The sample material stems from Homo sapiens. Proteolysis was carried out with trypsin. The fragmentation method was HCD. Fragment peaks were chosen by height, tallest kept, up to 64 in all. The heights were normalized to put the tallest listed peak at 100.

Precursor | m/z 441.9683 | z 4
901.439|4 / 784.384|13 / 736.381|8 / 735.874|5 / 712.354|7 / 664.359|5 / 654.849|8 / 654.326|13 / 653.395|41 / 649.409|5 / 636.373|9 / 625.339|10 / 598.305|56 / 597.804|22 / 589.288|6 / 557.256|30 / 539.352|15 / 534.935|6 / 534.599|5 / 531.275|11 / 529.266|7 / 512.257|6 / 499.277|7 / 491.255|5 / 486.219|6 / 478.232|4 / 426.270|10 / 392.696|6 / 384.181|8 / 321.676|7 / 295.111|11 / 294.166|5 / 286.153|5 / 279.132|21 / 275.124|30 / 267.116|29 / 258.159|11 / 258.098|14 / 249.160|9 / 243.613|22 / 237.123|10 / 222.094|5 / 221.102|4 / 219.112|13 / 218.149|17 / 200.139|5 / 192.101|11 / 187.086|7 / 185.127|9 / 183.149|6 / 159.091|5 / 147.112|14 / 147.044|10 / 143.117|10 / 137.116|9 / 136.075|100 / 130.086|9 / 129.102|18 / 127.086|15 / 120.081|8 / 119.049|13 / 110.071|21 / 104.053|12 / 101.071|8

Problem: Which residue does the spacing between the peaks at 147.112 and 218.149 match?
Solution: They sit 71.037 apart, and that matches alanine (A) (residue mass 71.037).

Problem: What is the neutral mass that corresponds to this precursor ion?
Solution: 1763.844 Da; that is (m/z − 1.00728) times 4.

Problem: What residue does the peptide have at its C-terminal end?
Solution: K = lysine.

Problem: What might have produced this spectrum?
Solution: YMYIHRPPTQMEAK
Reliability: 99%

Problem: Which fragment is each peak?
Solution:
y1 147.11
y2 218.15
y4 478.23
y8 901.44
y10(2+) 597.80
y12(2+) 735.87
y13(3+) 534.60
b2 295.11
y1-18 129.10
y1-17 130.09
y2-18 200.14
y10-17(2+) 589.29
a2 267.12
Imm-Q 101.07
Imm-M 104.05
Imm-H 110.07
Imm-Y 136.08
y13(3+) 13C 534.94
y12(2+) 13C 736.38

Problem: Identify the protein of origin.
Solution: Uncharacterized protein KIAA1958 (KIAA1958, Q8N8K9), residues 636 to 649.

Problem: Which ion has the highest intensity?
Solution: m/z 136.075: Imm-Y, the immonium ion of tyrosine.

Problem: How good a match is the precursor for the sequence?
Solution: The mass error is -2.6 ppm, as the calculated m/z is 441.9695.